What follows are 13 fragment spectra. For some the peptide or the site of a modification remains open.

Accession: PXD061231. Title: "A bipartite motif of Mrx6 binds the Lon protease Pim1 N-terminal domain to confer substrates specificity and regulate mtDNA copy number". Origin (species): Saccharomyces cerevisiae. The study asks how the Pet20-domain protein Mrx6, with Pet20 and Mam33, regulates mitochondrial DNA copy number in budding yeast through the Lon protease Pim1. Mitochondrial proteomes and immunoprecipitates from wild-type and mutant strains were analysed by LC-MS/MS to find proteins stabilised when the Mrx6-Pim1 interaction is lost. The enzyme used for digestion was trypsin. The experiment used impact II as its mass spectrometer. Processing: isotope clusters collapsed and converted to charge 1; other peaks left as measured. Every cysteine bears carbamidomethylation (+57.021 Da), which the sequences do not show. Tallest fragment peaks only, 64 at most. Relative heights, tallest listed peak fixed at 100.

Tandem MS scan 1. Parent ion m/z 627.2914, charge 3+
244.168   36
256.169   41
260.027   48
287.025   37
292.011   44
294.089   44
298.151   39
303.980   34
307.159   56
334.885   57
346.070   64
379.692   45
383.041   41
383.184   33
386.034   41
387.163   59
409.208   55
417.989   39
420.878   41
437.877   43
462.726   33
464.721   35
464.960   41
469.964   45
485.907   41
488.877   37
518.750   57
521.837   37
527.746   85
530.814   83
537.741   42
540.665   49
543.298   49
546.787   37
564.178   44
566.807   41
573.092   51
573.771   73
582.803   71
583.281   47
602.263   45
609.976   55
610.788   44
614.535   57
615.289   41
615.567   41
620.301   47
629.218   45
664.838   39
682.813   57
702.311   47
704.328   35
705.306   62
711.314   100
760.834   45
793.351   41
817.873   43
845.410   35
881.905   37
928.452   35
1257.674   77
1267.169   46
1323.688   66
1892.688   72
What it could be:
  RGDITSAGSTSGEDSSQPK	90%
Calculated monoisotopic mass: 1878.8555 Da | Precursor mass error: -1.7 ppm | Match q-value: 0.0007 | Protein: Uncharacterized protein YMR124W (YMR124W, P39523)
Labelled peaks:
244.168,y_2+
543.298,b_5+
379.692,b_8++
845.410,b_9+
711.314,b_15++
387.163,y_7-NH3++
928.452,b_10-H2O+
464.721,b_10-H2O++
702.311,b_15-H2O++

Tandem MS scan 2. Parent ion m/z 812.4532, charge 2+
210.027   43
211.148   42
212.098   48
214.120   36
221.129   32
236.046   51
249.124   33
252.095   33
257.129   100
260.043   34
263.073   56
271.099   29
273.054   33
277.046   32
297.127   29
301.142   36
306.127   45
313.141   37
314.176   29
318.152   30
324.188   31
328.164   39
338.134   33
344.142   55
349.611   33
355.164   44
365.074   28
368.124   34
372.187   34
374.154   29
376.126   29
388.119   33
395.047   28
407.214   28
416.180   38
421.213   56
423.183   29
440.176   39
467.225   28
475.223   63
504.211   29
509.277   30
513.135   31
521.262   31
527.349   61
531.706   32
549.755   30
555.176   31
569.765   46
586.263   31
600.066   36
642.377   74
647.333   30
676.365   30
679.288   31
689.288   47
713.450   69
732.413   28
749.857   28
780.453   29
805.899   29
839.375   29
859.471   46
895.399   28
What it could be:
  NAAAEVDVIVDPLLGK	90%
Calculated monoisotopic mass: 1622.8879 Da | Precursor mass error: +2.4 ppm | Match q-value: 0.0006 | Protein: DNA repair and recombination protein RDH54 (RDH54, P38086)
Labelled peaks:
527.349,y_5+
642.377,y_6+
257.129,b_3+
328.164,b_4+
440.176,b_5-NH3+

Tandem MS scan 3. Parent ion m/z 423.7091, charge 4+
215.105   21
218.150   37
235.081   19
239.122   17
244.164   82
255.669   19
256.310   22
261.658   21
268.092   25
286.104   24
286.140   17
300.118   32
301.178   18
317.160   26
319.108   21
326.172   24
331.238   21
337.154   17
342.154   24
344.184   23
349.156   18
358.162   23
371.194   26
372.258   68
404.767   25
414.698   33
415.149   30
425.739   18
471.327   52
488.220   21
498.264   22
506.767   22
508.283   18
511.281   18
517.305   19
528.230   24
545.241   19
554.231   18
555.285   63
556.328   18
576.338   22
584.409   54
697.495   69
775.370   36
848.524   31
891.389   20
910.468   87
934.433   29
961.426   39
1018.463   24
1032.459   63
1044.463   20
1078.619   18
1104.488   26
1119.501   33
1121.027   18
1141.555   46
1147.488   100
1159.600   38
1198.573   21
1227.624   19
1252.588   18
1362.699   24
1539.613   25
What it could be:
  DVDGFHRYNAGELAK	90%
Calculated monoisotopic mass: 1690.8063 Da | Precursor mass error: +0.6 ppm | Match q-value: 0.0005 | Protein: C-1-tetrahydrofolate synthase, mitochondrial (MIS1, P09440)
Labelled peaks:
218.150,y_2+
331.238,y_3+
517.305,y_5+
511.281,y_9++
1362.699,y_12+
215.105,b_2+
1104.488,b_9+

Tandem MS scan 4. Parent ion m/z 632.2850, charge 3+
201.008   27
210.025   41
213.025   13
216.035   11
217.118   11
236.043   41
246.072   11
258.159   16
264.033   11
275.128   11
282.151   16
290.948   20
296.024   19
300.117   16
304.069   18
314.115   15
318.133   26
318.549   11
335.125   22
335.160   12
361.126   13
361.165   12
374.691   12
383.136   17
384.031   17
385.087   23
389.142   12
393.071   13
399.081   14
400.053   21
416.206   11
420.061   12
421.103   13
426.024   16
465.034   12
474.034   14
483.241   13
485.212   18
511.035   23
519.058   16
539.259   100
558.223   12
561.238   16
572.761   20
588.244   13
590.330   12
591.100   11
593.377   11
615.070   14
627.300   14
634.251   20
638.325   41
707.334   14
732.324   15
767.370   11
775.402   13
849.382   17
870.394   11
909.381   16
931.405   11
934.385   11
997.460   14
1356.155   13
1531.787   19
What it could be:
  TSEVNGYFACQVGYGSR	90%
Calculated monoisotopic mass: 1893.8316 Da | Precursor mass error: +0.8 ppm | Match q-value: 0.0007 | Protein: Large ribosomal subunit protein uL3m (MRPL9, P31334)
Labelled peaks:
539.259,y_5+
638.325,y_6+
997.460,y_9+
572.761,y_10++
318.133,b_3+
374.691,y_7-H2O++
909.381,y_8-NH3+
300.117,b_3-H2O+

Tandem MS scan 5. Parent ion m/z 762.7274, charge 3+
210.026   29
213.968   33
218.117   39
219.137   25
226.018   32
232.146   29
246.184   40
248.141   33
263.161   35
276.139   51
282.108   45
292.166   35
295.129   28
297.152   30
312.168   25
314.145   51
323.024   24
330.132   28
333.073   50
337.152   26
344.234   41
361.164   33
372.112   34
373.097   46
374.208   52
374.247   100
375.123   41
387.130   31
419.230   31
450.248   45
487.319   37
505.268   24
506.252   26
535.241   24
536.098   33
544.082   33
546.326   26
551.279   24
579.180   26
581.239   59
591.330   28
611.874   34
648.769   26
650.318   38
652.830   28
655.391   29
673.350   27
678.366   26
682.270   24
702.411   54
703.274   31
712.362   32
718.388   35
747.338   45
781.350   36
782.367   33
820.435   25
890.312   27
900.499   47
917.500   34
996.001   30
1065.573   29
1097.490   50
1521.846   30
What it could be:
  FQFLNMIVDNFQSQSLLNK	90%
Calculated monoisotopic mass: 2285.1514 Da | Precursor mass error: +3.9 ppm | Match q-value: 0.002 | Protein: Ribonuclease P protein component, mitochondrial (RPM2, Q02773)
Labelled peaks:
374.247,y_3+
487.319,y_4+
702.411,y_6+
917.500,y_8+
276.139,b_2+
650.318,b_5+
450.248,y_8-H2O++
248.141,a_2+

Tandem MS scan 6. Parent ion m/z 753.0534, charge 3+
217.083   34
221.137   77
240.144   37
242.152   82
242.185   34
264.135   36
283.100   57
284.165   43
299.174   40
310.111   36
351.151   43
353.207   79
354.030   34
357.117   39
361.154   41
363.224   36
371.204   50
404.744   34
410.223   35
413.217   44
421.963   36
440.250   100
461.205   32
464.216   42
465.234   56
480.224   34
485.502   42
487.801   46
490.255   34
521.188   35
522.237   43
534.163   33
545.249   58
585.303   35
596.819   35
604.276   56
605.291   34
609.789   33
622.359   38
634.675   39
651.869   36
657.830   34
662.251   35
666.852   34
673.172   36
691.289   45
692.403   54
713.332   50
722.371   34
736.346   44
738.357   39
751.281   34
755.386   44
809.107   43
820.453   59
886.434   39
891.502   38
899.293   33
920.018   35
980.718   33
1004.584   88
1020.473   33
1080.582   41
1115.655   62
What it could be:
  ESITEMVTFSQLAQAFEVVK	90%
Calculated monoisotopic mass: 2256.1348 Da | Precursor mass error: +1.6 ppm | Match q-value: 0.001 | Protein: Protein SOV1, mitochondrial (SOV1, Q04748)
Labelled peaks:
692.403,y_6+
820.453,y_7+
891.502,y_8+
1004.584,y_9+
217.083,b_2+
691.289,b_6+
1020.473,b_9-H2O+

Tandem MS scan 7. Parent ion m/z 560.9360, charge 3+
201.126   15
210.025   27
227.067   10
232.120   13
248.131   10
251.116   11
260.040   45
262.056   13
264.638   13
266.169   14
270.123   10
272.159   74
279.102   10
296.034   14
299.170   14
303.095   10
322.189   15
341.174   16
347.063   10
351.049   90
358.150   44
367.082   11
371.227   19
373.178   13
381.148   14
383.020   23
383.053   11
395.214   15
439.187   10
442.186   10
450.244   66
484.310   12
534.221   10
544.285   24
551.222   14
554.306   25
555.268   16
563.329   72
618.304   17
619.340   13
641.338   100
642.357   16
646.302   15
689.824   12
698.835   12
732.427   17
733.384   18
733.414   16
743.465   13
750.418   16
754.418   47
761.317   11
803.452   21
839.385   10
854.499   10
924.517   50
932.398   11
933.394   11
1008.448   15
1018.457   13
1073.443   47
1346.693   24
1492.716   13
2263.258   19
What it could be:
  M(ox)GRDGIDNGWIQFR	90%
Calculated monoisotopic mass: 1679.7838 Da | Precursor mass error: +1.4 ppm | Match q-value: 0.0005 | Protein: Acyl-coenzyme A oxidase (POX1, P13711)
Labelled peaks:
322.189,y_2+
450.244,y_3+
563.329,y_4+
646.302,b_6+
761.317,b_7+
932.398,b_9+
1018.457,y_8-NH3+
551.222,b_10-NH3++
618.304,a_6+
555.268,p-NH3+++
933.394,b_9+ iso1

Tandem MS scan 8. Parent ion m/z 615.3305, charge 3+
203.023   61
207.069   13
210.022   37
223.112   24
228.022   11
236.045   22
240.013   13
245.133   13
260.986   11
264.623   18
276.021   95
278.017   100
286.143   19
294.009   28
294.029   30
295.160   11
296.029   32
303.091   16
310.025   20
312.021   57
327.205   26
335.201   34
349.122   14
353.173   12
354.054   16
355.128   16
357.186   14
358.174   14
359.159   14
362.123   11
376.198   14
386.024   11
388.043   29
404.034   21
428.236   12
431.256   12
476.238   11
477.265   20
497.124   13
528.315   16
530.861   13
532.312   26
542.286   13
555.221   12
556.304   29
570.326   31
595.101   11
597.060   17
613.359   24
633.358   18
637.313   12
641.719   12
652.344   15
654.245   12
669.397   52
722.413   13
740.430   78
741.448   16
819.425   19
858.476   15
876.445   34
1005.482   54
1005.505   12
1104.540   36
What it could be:
  VVQTQIAVEGDATTNLGK	99%
Calculated monoisotopic mass: 1842.9687 Da | Precursor mass error: +0.5 ppm | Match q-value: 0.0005 | Protein: Acetolactate synthase catalytic subunit, mitochondrial (ILV2, P07342)
Labelled peaks:
431.256,y_4+
532.312,y_5+
633.358,y_6+
819.425,y_8+
876.445,y_9+
1005.482,y_10+
1104.540,y_11+
327.205,b_3+
556.304,b_5+
669.397,b_6+
740.430,b_7+
722.413,b_7-H2O+
528.315,a_5+
286.143,int. VEG
358.174,int. QTQ

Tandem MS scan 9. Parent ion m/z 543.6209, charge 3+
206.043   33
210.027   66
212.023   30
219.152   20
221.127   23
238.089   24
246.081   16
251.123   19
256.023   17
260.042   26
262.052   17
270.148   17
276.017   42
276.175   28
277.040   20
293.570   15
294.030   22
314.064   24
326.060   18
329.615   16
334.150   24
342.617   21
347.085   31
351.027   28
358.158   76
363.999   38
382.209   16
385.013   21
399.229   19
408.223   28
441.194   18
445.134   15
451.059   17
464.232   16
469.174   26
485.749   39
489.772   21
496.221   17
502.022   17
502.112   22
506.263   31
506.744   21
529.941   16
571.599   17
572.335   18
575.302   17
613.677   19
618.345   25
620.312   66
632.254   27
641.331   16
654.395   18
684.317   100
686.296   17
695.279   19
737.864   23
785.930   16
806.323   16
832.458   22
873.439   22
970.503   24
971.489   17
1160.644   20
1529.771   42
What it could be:
  VFKEISQLNTM(ox)FR	85%
  anything else	15%
Calculated monoisotopic mass: 1627.8392 Da | Precursor mass error: +1.0 ppm | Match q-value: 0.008 | Protein: Lon protease homolog, mitochondrial (PIM1, P36775)
Labelled peaks:
684.317,y_5+
506.744,y_8++
1529.771,y_12+
832.458,b_7+
1160.644,b_10+
620.312,y_5-CH4SO+
334.150,y_5-NH3++
408.223,b_7-NH3++
219.152,a_2+

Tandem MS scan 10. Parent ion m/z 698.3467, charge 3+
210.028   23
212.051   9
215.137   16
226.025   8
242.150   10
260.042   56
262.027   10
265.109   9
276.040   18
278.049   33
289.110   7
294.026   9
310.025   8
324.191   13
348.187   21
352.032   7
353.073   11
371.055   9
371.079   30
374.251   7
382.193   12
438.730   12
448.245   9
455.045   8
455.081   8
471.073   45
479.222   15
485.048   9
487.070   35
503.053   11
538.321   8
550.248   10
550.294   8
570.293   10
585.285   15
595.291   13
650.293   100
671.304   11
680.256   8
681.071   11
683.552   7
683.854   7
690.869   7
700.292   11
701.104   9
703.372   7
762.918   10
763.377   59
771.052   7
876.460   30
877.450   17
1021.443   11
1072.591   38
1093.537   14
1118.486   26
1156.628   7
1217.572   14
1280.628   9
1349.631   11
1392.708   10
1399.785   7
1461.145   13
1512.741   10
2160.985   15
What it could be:
  EIVSEYANDPVLLGNMNSK	90%
Calculated monoisotopic mass: 2092.0147 Da | Precursor mass error: +1.7 ppm | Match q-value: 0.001 | Protein: Altered inheritance of mitochondria protein 23, mitochondrial (AIM23, P47015)
Labelled peaks:
348.187,y_3+
479.222,y_4+
650.293,y_6+
763.377,y_7+
382.193,y_7++
876.460,y_8+
438.730,y_8++
1072.591,y_10+
1021.443,b_9+
1118.486,b_10+
1217.572,b_11+
324.191,b_3-H2O+
215.137,a_2+

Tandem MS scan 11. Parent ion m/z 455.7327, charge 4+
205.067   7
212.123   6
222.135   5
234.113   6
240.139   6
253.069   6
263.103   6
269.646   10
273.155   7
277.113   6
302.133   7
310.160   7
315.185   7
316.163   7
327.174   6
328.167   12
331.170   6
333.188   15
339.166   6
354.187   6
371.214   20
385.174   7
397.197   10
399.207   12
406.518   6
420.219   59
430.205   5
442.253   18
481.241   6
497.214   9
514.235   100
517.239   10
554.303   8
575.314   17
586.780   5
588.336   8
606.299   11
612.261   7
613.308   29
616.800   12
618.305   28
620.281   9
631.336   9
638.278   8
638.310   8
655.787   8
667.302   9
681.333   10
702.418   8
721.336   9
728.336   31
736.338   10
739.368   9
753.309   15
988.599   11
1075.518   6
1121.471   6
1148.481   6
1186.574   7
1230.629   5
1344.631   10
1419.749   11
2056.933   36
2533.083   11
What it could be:
  KDVDGFHRYNAGELAK	60%
  anything else	40%
Labelled peaks:
588.336,y_6+
739.368,y_13++
616.800,b_10++
736.338,b_13-H2O++

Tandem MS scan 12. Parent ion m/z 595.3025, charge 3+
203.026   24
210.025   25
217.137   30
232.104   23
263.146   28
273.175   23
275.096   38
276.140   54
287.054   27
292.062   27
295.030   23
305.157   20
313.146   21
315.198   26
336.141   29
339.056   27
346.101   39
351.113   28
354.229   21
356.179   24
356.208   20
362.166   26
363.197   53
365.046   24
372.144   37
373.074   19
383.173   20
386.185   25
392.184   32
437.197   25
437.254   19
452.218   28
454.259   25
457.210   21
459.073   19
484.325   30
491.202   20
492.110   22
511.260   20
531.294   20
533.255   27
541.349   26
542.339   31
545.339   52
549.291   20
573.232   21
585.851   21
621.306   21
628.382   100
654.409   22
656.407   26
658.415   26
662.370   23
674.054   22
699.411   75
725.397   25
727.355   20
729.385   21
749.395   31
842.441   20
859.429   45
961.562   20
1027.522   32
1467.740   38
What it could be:
  ALEMGFLYCASGPLVR	90%
Calculated monoisotopic mass: 1782.8797 Da | Precursor mass error: +3.3 ppm | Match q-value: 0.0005 | Protein: Lipoyl synthase, mitochondrial (LIP5, P32875)
Labelled peaks:
484.325,y_4+
541.349,y_5+
628.382,y_6+
699.411,y_7+
859.429,y_8+
727.355,y_13-NH3++

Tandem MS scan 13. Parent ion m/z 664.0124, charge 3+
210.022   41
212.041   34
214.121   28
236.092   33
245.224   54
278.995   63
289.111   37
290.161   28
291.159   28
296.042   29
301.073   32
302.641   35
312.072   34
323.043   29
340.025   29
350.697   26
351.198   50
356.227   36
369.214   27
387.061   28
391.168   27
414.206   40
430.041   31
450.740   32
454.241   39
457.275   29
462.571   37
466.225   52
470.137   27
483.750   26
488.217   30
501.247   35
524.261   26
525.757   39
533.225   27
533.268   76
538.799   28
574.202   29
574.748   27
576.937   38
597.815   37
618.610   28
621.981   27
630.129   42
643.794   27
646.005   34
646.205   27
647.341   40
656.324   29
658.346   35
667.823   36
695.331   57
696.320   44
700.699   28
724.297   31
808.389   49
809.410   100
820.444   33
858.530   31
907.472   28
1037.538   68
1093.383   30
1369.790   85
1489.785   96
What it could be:
  WSNIPGLESVVINCFVR	60%
  anything else	40%
Labelled peaks:
695.331,y_5+
454.241,y_7++
1489.785,y_13+
501.247,b_4+